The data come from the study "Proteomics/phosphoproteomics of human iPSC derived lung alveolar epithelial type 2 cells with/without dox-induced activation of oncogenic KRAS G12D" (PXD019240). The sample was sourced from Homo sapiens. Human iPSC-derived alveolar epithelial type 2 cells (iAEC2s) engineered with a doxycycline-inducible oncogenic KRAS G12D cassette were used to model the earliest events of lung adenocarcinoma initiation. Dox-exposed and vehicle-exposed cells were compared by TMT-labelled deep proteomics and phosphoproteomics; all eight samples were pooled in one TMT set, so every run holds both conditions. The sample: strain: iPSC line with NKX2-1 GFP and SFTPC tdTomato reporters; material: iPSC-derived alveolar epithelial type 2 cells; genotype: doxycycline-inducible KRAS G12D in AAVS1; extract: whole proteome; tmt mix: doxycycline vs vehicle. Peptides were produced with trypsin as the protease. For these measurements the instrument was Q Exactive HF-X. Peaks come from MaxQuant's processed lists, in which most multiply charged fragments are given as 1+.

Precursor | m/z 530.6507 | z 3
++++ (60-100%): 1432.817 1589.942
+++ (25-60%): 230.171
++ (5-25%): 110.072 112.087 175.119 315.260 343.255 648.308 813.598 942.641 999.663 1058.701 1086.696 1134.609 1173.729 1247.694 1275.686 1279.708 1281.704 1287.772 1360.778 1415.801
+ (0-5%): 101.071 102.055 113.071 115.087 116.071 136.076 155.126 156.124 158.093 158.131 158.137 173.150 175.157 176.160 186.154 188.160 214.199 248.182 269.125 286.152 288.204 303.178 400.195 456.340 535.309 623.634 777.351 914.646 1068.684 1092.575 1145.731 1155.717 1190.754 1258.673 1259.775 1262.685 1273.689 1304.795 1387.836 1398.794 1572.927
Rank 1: [TMT6plex]-LLK[TMT6plex]EGSSNQR
Match confidence: very strong
Formula: C62[13C]8H122N18[15N]2O21 | Precursor error: +0.0 ppm | Cleavages seen: 9 of 9 | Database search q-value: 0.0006 | Taxon: Homo sapiens
What each peak is:
mz,ion
101.071,Q immonium
102.055,E immonium
112.087,R-NH3 immonium
158.093,y_1-NH3
175.119,y_1
230.171,intact tag
286.152,y_2-NH3
303.178,y_2
315.260,a_1
343.255,b_1
400.195,y_3-NH3
456.340,b_2
648.308,y_6
777.351,y_7
813.598,b_3
914.646,a_4
942.641,b_4
999.663,b_5
1058.701,a_6
1068.684,b_6-H2O
1086.696,b_6
1134.609,y_8
1145.731,a_7
1155.717,b_7-H2O
1173.729,b_7
1247.694,y_9
1259.775,a_8
1287.772,b_8
1398.794,b_9-NH3
1589.942,precursor